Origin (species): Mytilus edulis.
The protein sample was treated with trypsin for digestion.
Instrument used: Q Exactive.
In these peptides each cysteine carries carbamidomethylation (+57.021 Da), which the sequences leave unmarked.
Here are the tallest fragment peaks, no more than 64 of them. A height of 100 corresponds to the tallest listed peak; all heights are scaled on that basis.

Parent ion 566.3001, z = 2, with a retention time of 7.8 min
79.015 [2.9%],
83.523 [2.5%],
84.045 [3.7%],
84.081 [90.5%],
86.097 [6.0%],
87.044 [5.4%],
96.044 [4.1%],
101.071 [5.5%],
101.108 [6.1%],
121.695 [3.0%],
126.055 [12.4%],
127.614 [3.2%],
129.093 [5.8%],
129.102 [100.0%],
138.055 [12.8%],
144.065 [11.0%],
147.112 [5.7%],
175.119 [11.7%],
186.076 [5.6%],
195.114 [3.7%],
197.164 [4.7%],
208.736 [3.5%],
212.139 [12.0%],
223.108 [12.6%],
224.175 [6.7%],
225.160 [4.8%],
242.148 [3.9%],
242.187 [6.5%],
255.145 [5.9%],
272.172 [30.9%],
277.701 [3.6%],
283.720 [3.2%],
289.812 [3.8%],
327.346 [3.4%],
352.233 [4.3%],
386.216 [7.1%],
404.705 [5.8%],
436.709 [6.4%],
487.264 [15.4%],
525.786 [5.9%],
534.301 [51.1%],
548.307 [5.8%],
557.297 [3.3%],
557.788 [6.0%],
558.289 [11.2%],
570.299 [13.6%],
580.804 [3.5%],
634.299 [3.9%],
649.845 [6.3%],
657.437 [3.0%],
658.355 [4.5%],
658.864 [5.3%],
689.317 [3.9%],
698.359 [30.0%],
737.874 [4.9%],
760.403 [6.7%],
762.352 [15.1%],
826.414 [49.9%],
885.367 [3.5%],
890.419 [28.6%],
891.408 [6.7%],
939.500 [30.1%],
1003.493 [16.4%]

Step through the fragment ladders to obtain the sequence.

The 2+ precursor ion, m/z 566.3001, has neutral mass 1130.586 Da.

The y ions, taken from the C-terminus, build up from water plus a proton (19.018):
y1 175.119: +156.101 = R
y2 272.172: +97.053 = P
y3 386.216: +114.044 = N
y4 487.264: +101.048 = T
y5 634.299: +147.035 = M(+15.99)
y6 762.352: +128.053 = Q
y7 890.419: +128.067 = Q
y8 1003.493: +113.074 = L/I
MH+ - last y ion: 128.10 = K

KLQQM(ox)TNPR is the matched peptide, and its calculated mass is 1130.587 Da. Telling L from I takes more than these masses.

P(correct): 99%
Matched peaks: 175.119 y1; 272.172 y2; 386.216 y3; 487.264 y4; 634.299 y5; 762.352 y6; 890.419 y7; 1003.493 y8; 242.187 b2; 255.145 y2-NH3; 570.299 y5-CH4SO; 698.359 y6-CH4SO; 826.414 y7-CH4SO; 436.709 y7-H2O++; 939.500 y8-CH4SO; 224.175 b2-H2O; 225.160 b2-NH3; 352.233 b3-H2O; 101.108 a1; 534.301 p-CH4SO++; 557.297 p-H2O++; 557.788 p-NH3++; 84.045 immonium Q-NH3; 84.081 immonium K-NH3; 86.097 immonium L/I; 101.071 immonium Q